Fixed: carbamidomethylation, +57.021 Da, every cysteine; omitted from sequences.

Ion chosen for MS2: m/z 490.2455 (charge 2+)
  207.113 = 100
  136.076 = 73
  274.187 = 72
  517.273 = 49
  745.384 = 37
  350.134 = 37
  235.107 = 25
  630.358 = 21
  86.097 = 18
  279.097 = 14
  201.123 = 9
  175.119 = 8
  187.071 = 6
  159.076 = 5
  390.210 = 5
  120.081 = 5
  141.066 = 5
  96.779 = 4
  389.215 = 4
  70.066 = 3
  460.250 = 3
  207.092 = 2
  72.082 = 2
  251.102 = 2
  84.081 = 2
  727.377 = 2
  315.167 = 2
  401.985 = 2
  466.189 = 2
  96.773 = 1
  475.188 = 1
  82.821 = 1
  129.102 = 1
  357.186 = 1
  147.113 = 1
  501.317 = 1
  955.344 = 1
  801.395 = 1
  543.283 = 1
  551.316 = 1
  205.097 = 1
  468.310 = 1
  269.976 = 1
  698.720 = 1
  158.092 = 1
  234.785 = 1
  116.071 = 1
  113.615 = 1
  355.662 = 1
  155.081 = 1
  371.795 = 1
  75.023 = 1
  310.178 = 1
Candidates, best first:
* AYDLGADVR (secure, 99%)
Modified residues: none
Formula: C42H66N12O15
Mass error: -0.6 ppm
Intensity explained: 87%
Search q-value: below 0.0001
Order taken from the database: A1-Y2
Explained peaks: 207.113 is a2; 136.076 is Imm-Y; 274.187 is y2; 517.273 is y5; 745.384 is y7; 350.134 is b3; 235.107 is b2; 630.358 is y6; 86.097 is Imm-L/I; 279.097 is internal YD; 175.119 is y1; 187.071 is internal AD; 159.076 is internal AD-CO; 389.215 is y3; 460.250 is y4; 72.082 is Imm-V; 251.102 is internal YD-CO; 727.377 is y7-H2O; 158.092 is y1-NH3

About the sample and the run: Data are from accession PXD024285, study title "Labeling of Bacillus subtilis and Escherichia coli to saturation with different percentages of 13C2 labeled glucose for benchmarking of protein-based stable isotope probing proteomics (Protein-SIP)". Species listed for the study: Escherichia coli and Bacillus subtilis subsp. subtilis 6051-HGW. Sample details: strain: K12; material: cells; medium: M9 minimal medium with glucose; treatment: glucose-2-13C labeling; dose: 0% 13C2 glucose (natural abundance). Peptides were produced with trypsin as the protease. Peptides were fragmented with HCD and the spectra were recorded on Q Exactive Plus.